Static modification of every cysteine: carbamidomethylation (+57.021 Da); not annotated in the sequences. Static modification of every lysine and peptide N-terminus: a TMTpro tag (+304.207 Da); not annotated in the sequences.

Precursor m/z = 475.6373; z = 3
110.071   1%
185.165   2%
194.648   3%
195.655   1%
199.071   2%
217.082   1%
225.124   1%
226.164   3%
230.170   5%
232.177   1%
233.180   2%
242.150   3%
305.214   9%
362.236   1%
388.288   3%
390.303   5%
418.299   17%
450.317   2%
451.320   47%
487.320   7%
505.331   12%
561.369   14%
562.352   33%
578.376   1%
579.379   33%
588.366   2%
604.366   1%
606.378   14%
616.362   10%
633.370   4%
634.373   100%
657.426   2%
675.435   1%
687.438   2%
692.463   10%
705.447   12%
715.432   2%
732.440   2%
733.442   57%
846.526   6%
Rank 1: ISEVLQK
Confidence: confident
Mods: only the fixed ones
Chemical formula: C52[13C]14H115N11[15N]4O18
Calculated mass: 1423.8896 Da
Error: +0.4 ppm
Protein match: Cytoskeleton-associated protein 4 (Ckap4, D3ZH41)
Measured neutral mass: 1423.890 Da
Order not shown by the fragments: none
Fragment annotation: y1 +K 451.320; y1^2 226.164; y2 +Q 579.379; y3 +L 692.463; b1 +I 418.299; b2 +S 505.331; b3 +E 634.373; b4 +V 733.442; b5 +L 846.526; y2-18 561.369; y2-17 562.352; y3-17 675.435; b2-18 487.320; b3-18 616.362; b4-18 715.432; a1 390.303; a3 606.378; a4 705.447; int SE-18 199.071; int SE 217.082; int LQ 242.150; tag ion 305.214

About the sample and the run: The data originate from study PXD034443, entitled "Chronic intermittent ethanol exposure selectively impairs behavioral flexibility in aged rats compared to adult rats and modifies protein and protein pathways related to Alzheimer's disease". Species of origin: Rattus norvegicus. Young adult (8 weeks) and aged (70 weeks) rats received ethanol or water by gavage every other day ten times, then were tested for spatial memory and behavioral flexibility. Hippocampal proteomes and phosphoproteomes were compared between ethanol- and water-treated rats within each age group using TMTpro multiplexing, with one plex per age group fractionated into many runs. The sample: material: hippocampus; time: young adult (8 weeks old at start); tmt mix: ethanol gavage and water gavage rats; fraction: 11. Protein digestion was performed with trypsin. MS/MS acquired on Q Exactive HF.